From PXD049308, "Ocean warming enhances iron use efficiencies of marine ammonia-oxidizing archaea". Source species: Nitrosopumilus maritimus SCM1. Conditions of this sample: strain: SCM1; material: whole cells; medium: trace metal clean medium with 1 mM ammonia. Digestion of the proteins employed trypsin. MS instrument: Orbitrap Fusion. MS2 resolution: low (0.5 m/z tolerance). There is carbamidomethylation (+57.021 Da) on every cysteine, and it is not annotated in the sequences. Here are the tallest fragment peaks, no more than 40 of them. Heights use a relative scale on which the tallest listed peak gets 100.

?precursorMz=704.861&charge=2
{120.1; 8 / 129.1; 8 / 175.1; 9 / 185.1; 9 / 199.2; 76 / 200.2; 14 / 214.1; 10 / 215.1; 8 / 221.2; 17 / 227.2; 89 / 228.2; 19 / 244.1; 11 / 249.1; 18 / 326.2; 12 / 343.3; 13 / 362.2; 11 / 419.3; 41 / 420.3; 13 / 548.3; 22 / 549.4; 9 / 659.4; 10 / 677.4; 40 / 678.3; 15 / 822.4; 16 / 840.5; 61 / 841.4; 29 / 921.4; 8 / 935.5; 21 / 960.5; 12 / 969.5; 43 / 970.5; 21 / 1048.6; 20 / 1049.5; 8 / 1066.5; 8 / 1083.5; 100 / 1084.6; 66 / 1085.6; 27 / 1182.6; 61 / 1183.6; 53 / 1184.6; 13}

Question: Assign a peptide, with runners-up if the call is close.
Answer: LLVNEYEEPFR (confidence 0.99)

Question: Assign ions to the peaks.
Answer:
ion	m/z
y8	1083.5
b2	227.2
a2	199.2
y8 M+1	1084.6
y9	1182.6
y6	840.5
y9 M+1	1183.6
y7	969.5
y3	419.3
y5	677.4
y6 M+1	841.4
y4	548.3
y7 M+1	970.5
y6-H2O	822.4
y5 M+1	678.3
y3 M+1	420.3
b3	326.2
y5-H2O	659.4
y4 M+1	549.4
y1	175.1
y8-NH3	1066.5
immonium F	120.1

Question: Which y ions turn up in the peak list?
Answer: y1, y3, y4, y5, y6, y7, y8 and y9.

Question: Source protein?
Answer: Porphyromonas-type peptidyl-arginine deiminase (Nmar_0687, A9A494), residues 316 to 326.

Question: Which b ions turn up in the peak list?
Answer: b2 and b3.